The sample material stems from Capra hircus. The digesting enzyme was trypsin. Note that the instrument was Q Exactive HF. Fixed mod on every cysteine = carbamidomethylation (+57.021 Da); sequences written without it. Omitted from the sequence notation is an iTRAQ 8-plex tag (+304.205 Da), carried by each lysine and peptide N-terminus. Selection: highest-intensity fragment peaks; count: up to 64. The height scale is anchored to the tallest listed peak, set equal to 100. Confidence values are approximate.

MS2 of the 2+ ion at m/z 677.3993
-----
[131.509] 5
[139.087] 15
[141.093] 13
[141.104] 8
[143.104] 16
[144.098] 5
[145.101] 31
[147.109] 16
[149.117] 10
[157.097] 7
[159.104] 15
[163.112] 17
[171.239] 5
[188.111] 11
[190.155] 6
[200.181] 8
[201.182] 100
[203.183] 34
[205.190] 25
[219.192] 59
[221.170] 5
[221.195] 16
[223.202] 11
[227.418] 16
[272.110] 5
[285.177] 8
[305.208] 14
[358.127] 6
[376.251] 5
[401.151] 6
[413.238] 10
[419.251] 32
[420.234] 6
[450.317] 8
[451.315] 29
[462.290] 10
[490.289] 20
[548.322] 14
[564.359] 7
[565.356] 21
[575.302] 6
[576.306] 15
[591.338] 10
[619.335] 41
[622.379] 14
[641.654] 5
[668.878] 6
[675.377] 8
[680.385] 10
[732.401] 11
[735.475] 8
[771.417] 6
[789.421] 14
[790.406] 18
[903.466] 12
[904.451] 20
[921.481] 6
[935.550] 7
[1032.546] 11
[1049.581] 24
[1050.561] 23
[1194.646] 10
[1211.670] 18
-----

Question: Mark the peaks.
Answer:
mz,ion
305.208,cleaved tag
419.251,b1
451.315,y1
462.290,a2
490.289,b2
548.322,y2-NH3
565.356,y2
591.338,a3
619.335,b3
622.379,y3
668.878,parent-NH3^2
771.417,b5-H2O
903.466,b6
935.550,y6

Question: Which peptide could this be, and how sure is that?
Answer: NAEIGNK
Assignment confidence: confident

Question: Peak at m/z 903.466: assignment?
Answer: m/z 903.466 represents b6, namely the first 6 residues (NAEIGN), charge 1+.